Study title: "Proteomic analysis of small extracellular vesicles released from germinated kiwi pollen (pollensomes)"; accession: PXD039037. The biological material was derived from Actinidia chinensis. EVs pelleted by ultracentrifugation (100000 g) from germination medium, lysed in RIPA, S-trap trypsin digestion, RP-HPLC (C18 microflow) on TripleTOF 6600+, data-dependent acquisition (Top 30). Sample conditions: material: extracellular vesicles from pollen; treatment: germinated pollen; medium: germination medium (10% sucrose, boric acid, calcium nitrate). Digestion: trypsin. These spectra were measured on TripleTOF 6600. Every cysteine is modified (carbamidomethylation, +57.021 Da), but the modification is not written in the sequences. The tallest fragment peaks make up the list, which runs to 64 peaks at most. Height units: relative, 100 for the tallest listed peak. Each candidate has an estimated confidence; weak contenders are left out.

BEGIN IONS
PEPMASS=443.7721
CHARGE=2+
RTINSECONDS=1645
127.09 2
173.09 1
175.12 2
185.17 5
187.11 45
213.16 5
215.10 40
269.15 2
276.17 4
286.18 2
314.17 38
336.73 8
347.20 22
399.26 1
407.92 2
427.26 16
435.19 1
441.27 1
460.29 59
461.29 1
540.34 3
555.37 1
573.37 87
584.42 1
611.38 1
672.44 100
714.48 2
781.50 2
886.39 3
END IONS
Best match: DVVLIATR (0.99)
Modified residues: none; Molecular formula: C39H71N11O12; Calculated monoisotopic mass: 885.5284 Da; Mass error: +1.4 ppm; Explained intensity: 96%; Backbone bonds with an ion: 6 of 7; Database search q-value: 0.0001; Measured neutral mass: 885.530 Da; Residues whose order the peaks leave open: D1-V2
Assignments: y6 at 672.44; y5 at 573.37; y4 at 460.29; a2 at 187.11; b2 at 215.10; b3 at 314.17; y3 at 347.20; b4 at 427.26; y6²⁺ at 336.73; internal-VL at 213.16; internal-VL-CO at 185.17; y2 at 276.17; b5 at 540.34; a3 at 286.18; y1 at 175.12; a4 at 399.26; b6 at 611.38